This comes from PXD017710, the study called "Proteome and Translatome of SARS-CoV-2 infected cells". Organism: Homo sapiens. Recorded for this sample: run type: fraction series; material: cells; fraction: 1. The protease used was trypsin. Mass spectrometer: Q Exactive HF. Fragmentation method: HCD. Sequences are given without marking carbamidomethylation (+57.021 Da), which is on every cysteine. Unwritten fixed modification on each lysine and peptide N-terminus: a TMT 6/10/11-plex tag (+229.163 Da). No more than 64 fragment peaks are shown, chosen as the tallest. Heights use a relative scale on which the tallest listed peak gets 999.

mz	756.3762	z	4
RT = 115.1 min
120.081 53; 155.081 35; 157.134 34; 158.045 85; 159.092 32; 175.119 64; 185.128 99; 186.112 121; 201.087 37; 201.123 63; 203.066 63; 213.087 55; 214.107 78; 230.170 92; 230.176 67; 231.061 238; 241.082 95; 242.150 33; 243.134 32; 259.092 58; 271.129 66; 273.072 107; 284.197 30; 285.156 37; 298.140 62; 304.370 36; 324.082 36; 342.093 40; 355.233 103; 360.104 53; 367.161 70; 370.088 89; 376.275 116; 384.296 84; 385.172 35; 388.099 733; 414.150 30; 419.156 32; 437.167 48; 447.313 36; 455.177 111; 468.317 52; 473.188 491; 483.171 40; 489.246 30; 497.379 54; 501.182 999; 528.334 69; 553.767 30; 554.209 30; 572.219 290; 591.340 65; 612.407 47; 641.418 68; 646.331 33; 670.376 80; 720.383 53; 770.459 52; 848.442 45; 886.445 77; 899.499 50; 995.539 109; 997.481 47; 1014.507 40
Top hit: LGQLEEELEEEQSNSELLNDRYR [0.60]
Assigned peaks:
120.081 53 [?]; 155.081 35 [?]; 157.134 34 [?]; 158.045 85 [?]; 159.092 32 [?]; 175.119 64 [y(1)]; 185.128 99 [?]; 186.112 121 [?]; 201.087 37 [?]; 201.123 63 [?]; 203.066 63 [?]; 213.087 55 [?]; 214.107 78 [?]; 230.170 92 [cleaved tag]; 230.176 67 [?]; 231.061 238 [?]; 241.082 95 [?]; 242.150 33 [?]; 243.134 32 [?]; 259.092 58 [?]; 271.129 66 [?]; 273.072 107 [?]; 284.197 30 [?]; 285.156 37 [?]; 298.140 62 [?]; 304.370 36 [?]; 324.082 36 [?]; 342.093 40 [?]; 355.233 103 [?]; 360.104 53 [?]; 367.161 70 [?]; 370.088 89 [?]; 376.275 116 [?]; 384.296 84 [?]; 385.172 35 [?]; 388.099 733 [?]; 414.150 30 [?]; 419.156 32 [?]; 437.167 48 [?]; 447.313 36 [?]; 455.177 111 [?]; 468.317 52 [?]; 473.188 491 [?]; 483.171 40 [?]; 489.246 30 [?]; 497.379 54 [?]; 501.182 999 [?]; 528.334 69 [b(3)]; 553.767 30 [?]; 554.209 30 [?]; 572.219 290 [?]; 591.340 65 [?]; 612.407 47 [?]; 641.418 68 [b(4)]; 646.331 33 [?]; 670.376 80 [?]; 720.383 53 [?]; 770.459 52 [b(5)]; 848.442 45 [?]; 886.445 77 [?]; 899.499 50 [b(6)]; 995.539 109 [?]; 997.481 47 [?]; 1014.507 40 [?]